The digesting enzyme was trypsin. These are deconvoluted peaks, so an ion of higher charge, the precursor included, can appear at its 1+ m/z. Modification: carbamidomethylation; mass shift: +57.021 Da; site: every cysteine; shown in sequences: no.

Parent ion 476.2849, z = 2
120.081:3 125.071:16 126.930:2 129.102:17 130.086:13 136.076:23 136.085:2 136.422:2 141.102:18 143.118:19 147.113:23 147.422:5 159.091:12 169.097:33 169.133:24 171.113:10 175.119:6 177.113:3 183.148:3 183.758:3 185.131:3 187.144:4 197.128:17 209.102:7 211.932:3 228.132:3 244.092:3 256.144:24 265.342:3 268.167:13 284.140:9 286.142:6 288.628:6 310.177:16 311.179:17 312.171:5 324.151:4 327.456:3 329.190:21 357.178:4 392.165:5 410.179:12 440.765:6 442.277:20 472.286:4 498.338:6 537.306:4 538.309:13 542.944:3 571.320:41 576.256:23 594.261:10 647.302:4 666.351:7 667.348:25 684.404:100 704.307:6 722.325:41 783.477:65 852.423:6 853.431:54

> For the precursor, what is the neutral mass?
(m/z − 1.00728) × 2 = 950.555 Da.

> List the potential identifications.
APVLEIPGR, 99%

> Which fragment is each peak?
684.404 = y6 | 783.477 = y7 | 571.320 = y5 | 169.097 = b2 | 329.190 = y3 | 442.277 = y4 | 141.102 = a2 | 268.167 = b3 | 175.119 = y1 | 440.765 = y8++ | 312.171 = y3-NH3

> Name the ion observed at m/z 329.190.
At m/z 329.190: y3, corresponding to the last 3 residues (PGR), charge 1+.

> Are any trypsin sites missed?
No site was missed.

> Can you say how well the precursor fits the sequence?
The deviation from the calculated m/z of 476.2847 is +0.3 ppm.